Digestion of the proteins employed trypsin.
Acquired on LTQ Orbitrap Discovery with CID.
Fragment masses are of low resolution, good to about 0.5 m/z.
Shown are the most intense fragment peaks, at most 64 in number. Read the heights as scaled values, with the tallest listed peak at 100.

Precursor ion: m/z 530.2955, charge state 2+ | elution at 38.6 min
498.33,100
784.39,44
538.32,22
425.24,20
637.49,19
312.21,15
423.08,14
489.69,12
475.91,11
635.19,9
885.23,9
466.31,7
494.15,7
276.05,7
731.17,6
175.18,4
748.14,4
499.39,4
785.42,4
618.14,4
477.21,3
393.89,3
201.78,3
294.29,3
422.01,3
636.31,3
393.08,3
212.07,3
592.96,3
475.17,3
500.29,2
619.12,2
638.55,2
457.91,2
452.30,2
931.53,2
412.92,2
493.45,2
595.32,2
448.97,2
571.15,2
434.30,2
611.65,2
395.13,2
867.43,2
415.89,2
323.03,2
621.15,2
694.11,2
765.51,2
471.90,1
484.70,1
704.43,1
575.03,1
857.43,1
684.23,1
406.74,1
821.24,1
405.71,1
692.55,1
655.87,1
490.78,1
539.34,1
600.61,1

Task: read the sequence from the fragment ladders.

Precursor: m/z 530.2955; charge: 2+; neutral mass: 1058.576 Da.

y ladder, starting at 19.018 for water plus a proton, read from the C-terminus:
y1 175.18: +156.16 = R
y2 312.21: +137.03 = H
y3 425.24: +113.03 = L/I
y4 538.32: +113.08 = L/I
y5 637.49: +99.17 = V
y6 784.39: +146.90 = F
y7 931.53: +147.14 = maybe F, or M(+15.99)
Last y ion to MH+: 128.05 = A with the terminal +57.02

b series, read from the N-terminus, starting from a proton (1.007):
b2 276.05: +275.04 = a gap that could be C(+57.02) + D, or F + K/Q, or K/Q + M(+15.99)
b3 423.08: +147.03 = F
b5 635.19: +212.11 = a gap that could be D + P, or L/I + V
b7 885.23: +250.04 = a gap that could be H + L/I, or S + Y
Remaining mass between the last b ion and MH+ - H2O: 156.34 = R

Result: (cam)-A(147.14 Da)FVLLHR, incomplete where a mass is shown. L = Leu or Ile.

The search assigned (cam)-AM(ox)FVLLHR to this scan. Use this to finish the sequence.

M(ox) accounts for the 147.14 gap (calc. 147.035).
Its calculated mass is 1058.570 Da, and the precursor gives 1058.576.

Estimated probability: 85%
Assigned peaks:
m/z 175.18: y1 +R
m/z 312.21: y2 +H
m/z 425.24: y3 +L
m/z 538.32: y4 +L
m/z 637.49: y5 +V
m/z 784.39: y6 +F
m/z 931.53: y7 +M(ox)
m/z 466.31: y7^2
m/z 276.05: b2 +(cam)-AM(ox)
m/z 423.08: b3 +F
m/z 635.19: b5 +VL
m/z 885.23: b7 +LH
m/z 494.15: a4
m/z 539.34: y4+i
m/z 636.31: b5+i
m/z 638.55: y5+i
m/z 785.42: y6+i